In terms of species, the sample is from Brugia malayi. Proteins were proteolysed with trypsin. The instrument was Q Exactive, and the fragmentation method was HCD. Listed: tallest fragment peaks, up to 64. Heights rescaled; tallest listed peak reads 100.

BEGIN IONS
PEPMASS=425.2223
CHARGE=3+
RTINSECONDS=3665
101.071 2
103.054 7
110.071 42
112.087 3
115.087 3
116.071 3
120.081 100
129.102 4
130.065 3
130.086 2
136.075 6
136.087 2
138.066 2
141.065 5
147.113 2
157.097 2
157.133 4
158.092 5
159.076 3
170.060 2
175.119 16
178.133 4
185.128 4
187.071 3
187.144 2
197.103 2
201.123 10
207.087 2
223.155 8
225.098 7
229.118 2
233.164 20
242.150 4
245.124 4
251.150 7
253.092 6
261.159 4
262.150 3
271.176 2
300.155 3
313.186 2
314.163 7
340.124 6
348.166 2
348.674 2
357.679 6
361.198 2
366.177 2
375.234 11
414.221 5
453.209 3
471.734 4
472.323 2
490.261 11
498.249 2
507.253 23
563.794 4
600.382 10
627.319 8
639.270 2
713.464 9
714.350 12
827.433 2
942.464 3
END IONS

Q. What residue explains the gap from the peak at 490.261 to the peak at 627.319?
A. Between the peaks lies a gap of 137.058, matching histidine (H), for which the residue mass is 137.059.

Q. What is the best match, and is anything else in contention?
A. {"FLADLSHDISR": 0.99}

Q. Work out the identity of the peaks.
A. 175.119 is y1, 262.150 is y2, 375.234 is y3, 490.261 is y4, 627.319 is y5, 314.163 is y5++, 714.350 is y6, 357.679 is y6++, 827.433 is y7, 414.221 is y7++, 942.464 is y8, 471.734 is y8++, 507.253 is y9++, 563.794 is y10++, 261.159 is b2, 158.092 is y1-NH3, 245.124 is y2-NH3, 348.674 is y6-H2O++, 498.249 is y9-H2O++, 233.164 is a2, 157.133 is internal-LA-CO, 159.076 is internal-AD-CO, 185.128 is internal-LA, 187.071 is internal-AD, 197.103 is internal-SH-CO, 201.123 is internal-LS, 207.087 is internal-SH-H2O, 225.098 is internal-SH, 229.118 is internal-DL, 253.092 is internal-HD, 300.155 is internal-LAD, 340.124 is internal-SHD, 366.177 is internal-HDI, 453.209 is internal-DLSH, 110.071 is H immonium, 112.087 is R-NH3 immonium, 120.081 is F immonium

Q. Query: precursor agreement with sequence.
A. Error -0.9 ppm vs. calculated m/z 425.2227.